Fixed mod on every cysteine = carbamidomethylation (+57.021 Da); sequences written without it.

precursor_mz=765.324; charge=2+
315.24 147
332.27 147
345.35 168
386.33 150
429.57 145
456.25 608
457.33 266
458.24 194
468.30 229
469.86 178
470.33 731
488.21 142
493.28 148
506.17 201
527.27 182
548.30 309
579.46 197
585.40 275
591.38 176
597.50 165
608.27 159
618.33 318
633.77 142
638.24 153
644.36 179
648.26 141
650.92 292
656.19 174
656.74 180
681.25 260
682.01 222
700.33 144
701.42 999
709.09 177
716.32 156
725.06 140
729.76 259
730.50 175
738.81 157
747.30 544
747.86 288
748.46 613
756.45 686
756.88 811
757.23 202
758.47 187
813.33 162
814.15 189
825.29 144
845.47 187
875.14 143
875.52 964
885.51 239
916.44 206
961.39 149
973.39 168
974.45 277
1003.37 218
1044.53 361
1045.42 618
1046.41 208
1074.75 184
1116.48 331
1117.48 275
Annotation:
470.33 y4
585.40 y5
716.32 y6
845.47 y7
974.45 y8
1045.42 y9
1116.48 y10
315.24 y3-H2O
468.30 b5-NH3
756.45 precursor-H2O²⁺
1046.41 y9+i
1117.48 y10+i
Leading candidate: APNMAAEEMDHASR (confidence 99%)
Calculated monoisotopic mass: 1528.6399 Da; Matched intensity: 23%; Bond coverage: 7 of 13; Measured neutral mass: 1528.633 Da; Order not fixed by the main ion series: A1-M4, H11-R14

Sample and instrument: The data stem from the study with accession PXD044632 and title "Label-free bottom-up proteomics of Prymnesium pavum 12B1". The sample analysed here came from Prymnesium parvum. Bottom-up label-free proteomics of the haptophyte alga Prymnesium parvum strain 12B1, aimed at finding tryptic peptides that confirm expression of the putative giant PKZILLA polyketide synthase proteins. One cell pellet was digested and injected three times as technical replicates. The sample: strain: 12B1; material: lyophilized cell pellet; extract: tryptic peptides (urea/SDS lysate). Cleaved with trypsin. Instrument: Orbitrap Fusion; fragmentation: CID. The fragment scans are low resolution (about ±0.5 m/z).